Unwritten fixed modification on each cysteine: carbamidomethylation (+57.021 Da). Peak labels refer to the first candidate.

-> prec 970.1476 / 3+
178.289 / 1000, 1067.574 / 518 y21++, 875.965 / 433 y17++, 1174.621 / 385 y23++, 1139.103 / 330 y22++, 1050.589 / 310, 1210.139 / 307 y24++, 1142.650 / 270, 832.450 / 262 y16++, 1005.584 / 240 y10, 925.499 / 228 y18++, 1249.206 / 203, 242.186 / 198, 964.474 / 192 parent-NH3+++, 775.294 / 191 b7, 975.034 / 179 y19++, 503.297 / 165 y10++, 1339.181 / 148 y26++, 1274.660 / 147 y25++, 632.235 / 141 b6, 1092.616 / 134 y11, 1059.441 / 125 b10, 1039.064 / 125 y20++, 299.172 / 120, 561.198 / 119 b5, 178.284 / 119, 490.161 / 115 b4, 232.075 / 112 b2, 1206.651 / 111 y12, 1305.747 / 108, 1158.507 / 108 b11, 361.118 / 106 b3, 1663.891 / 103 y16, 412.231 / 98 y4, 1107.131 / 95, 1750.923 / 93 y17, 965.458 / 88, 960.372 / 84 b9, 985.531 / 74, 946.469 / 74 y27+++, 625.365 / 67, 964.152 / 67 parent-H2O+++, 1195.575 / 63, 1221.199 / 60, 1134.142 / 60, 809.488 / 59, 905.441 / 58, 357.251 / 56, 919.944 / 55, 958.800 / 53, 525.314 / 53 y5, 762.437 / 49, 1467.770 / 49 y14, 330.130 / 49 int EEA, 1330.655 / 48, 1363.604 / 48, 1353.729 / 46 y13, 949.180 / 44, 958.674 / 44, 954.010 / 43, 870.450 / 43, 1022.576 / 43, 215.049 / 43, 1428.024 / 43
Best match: ACEEAAE(+14.02)GQVVSPVNFNSPGQVVIAGHK (prob. 0.90)
Modified residues: methylation on E7
Elemental formula: C125H198N36O42S
Cleavages seen: 19 of 27
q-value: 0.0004
Protein: Malonyl CoA-acyl carrier protein transacylase (fabD, Q8X8I7)
Precursor neutral mass: 2907.421 Da
Order taken from the database: P13-V14, P19-V23, A25-K28

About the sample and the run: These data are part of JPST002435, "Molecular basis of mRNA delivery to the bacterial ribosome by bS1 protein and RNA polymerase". The sample was sourced from Escherichia coli. Protease: trypsin. Instrument: Orbitrap Fusion Lumos (fragmentation by HCD).